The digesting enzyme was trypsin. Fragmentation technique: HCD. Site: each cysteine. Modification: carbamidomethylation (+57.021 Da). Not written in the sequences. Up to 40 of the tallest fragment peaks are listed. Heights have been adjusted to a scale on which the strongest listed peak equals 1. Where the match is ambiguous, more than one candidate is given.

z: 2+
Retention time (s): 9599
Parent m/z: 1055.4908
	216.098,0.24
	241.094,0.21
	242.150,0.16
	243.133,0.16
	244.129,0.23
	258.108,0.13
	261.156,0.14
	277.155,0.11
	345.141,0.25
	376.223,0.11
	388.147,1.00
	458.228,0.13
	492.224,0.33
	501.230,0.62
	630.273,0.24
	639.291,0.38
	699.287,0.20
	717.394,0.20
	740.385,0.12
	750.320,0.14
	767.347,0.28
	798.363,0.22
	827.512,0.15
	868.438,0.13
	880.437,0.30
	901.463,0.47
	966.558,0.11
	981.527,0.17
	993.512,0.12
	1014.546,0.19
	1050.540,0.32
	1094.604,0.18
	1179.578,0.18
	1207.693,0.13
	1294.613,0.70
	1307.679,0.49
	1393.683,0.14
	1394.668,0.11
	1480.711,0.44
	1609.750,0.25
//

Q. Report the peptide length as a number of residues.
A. It contains 18 residues.

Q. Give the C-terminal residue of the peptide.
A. Lysine [K].

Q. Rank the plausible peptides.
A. [+43.0058]-SQELESVDEGLLQFCANK [0.99]

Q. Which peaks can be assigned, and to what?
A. b3 (388.147), y11 (1294.613), b4 (501.230), y13 (1480.711), y5 (639.291), y4 (492.224), y9 (1050.540), y7 (880.437), y6 (767.347), y14 (1609.750), b5 (630.273), y2-NH3 (244.129), b7-H2O (798.363), b2-H2O (241.094), b6-H2O (699.287), y10 (1179.578), int(EL) (243.133), int(LQ) (242.150), y2 (261.156), y12 (1393.683), y6-NH3 (750.320), int(QE) (258.108), y8 (993.512)

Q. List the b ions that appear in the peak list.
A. b3, b4 and b5.

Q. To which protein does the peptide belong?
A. Rab3 GTPase-activating protein non-catalytic subunit (RAB3GAP2, Q9H2M9), residues 622 to 639.

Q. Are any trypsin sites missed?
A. Count: 0.

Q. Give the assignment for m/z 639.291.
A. The peak at m/z 639.291 is the ion y5, which here means the last 5 residues (FCANK), charge 1+.